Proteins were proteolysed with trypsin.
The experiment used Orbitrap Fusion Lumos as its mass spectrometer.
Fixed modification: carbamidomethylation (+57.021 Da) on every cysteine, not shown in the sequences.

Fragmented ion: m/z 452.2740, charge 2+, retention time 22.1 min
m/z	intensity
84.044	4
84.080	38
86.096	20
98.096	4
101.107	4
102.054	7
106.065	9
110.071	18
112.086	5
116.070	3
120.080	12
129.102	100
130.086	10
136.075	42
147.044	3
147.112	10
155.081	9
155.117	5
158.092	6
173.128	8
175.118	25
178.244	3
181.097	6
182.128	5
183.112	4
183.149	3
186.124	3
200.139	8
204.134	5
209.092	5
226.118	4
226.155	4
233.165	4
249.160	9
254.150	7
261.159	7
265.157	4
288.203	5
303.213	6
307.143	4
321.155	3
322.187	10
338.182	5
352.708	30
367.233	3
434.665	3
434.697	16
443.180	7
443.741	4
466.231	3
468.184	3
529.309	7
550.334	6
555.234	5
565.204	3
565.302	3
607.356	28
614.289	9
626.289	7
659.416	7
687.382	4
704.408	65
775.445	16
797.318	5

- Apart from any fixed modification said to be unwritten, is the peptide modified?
  No, none.

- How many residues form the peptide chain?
  It contains 8 residues.

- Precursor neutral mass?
  Subtract 1.00728 from the m/z and multiply the result by 2: 902.533 Da.

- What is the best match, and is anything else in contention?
  1. KAPGVIYR, 99%

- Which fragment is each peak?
  y6+ 704.408 | imm. Y 136.075 | imm. K-NH3 84.080 | y6++ 352.708 | y5+ 607.356 | y1+ 175.118 | imm. L/I 86.096 | y7+ 775.445 | b2+ 200.139 | internal-PGV 254.150 | y1-NH3+ 158.092 | y4+ 550.334 | imm. R-NH3 112.086 | b2-H2O+ 182.128 | y2+ 338.182 | b2-NH3+ 183.112 | y6-NH3+ 687.382 | a1+ 101.107 | internal-APG 226.118 | internal-PGVI 367.233 | y2-NH3+ 321.155

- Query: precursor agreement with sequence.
  The theoretical value, m/z 452.2742, yields a relative error of -0.4 ppm.

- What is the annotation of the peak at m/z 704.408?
  The peak at m/z 704.408 comes from y6+, that is, the last 6 residues (PGVIYR), charge 1+.